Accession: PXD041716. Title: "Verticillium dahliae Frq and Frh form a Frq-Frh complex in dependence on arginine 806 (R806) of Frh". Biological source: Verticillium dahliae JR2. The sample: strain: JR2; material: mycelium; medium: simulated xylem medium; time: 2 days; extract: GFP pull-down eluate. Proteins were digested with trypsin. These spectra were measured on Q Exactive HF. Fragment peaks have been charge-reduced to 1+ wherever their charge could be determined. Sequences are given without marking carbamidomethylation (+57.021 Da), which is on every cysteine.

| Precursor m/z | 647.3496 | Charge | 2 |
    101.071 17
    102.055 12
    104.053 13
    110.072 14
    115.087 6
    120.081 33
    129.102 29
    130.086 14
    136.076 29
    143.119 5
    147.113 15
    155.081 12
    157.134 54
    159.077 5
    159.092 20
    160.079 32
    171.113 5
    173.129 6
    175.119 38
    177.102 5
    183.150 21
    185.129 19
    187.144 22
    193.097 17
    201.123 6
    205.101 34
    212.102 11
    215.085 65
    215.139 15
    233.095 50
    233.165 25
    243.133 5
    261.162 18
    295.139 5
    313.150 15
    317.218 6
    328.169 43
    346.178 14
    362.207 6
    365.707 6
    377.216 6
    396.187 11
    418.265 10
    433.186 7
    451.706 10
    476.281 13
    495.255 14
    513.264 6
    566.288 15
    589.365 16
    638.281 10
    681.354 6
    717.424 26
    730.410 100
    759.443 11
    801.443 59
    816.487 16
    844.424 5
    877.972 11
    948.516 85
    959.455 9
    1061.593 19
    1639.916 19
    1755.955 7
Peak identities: y(1) +K (147.11), y(3) +VA (317.22), y(4) +T (418.27), y(7) +PNT (730.41), y(7)(2+) (365.71), y(8) +A (801.44), y(9) +F (948.52), y(10) +I (1061.59), b(2) +MT (233.10), b(3) +I (346.18), y(1)-H2O (129.10), y(1)-NH3 (130.09), y(2)-NH3 (201.12), b(2)-H2O (215.09), b(3)-H2O (328.17), b(9)-H2O (959.46), a(2) (205.10), internal VA-CO (143.12), internal VA (171.11), internal TI-CO (187.14), internal PN (212.10), internal TI (215.14), internal IF-CO (233.17), internal IF (261.16), internal PNT-H2O (295.14), internal PNT (313.15), internal TIF (362.21), internal PNTTV (513.26), imm. M (104.05), imm. F (120.08)
Likeliest peptide: MTIFAPNTTVAK (prob. 99%)
Formula: C58H96N14O17S | Calculated mass: 1292.6799 Da | Share of listed intensity explained: 59% | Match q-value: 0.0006 | Stretches of unproven order: M1-T2, P6-T8, V10-A11